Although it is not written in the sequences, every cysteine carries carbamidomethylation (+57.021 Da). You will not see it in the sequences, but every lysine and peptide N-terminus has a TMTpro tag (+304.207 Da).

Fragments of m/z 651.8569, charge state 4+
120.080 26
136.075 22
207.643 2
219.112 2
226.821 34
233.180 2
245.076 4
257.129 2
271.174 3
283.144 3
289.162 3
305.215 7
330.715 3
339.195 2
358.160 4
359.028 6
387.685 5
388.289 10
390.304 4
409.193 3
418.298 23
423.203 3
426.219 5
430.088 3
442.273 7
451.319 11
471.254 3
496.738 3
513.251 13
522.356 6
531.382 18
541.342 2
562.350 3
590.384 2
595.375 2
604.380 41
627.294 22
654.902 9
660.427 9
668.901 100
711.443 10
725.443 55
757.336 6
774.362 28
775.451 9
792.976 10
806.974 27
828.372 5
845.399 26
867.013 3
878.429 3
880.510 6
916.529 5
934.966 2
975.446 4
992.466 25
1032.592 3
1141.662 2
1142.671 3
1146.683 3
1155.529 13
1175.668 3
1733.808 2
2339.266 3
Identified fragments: b6++ 668.901 | b7++ 725.443 | b5++ 604.380 | y6 774.362 | b8++ 806.974 | y7 845.399 | imm(F) 120.080 | y8 992.466 | b1 418.298 | y5 627.294 | imm(Y) 136.075 | b2 531.382 | y9 1155.529 | y4 513.251 | b4 775.451 | b3 660.427 | tag ion 305.215 | y6-NH3 757.336 | b9++ 880.510 | y7-NH3 828.372 | y3 426.219 | y6++ 387.685 | internal ED 245.076 | y8-NH3 975.446 | a1 390.304 | internal LED 358.160 | y2 289.162 | y8++ 496.738 | y7++ 423.203 | internal KE 562.350 | y3-NH3 409.193 | b5-H2O++ 595.375 | internal FA 219.112 | y4++ 257.129
Hits: {"ILEDKELYFAFNSHNR": 0.99}
Modifications: only the fixed ones; Molecular formula: C107[13C]14H184N26[15N]4O33; Calculated mass: 2603.3993 Da; Intensity explained: 77%; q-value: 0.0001; Taxon: Bdellovibrio bacteriovorus; Precursor neutral mass: 2603.398 Da; Order taken from the database: N15-R16

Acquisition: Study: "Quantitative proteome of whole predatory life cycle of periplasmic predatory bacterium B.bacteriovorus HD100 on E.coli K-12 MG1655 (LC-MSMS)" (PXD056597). organism=Bdellovibrio bacteriovorus HD100. Experimental condition: strain: HD100 and K-12 MG1655; material: cell pellet; genotype: wild type; medium: Ca/HEPES buffer. The proteins were cleaved with trypsin. The experiment used Orbitrap Fusion Lumos as its mass spectrometer.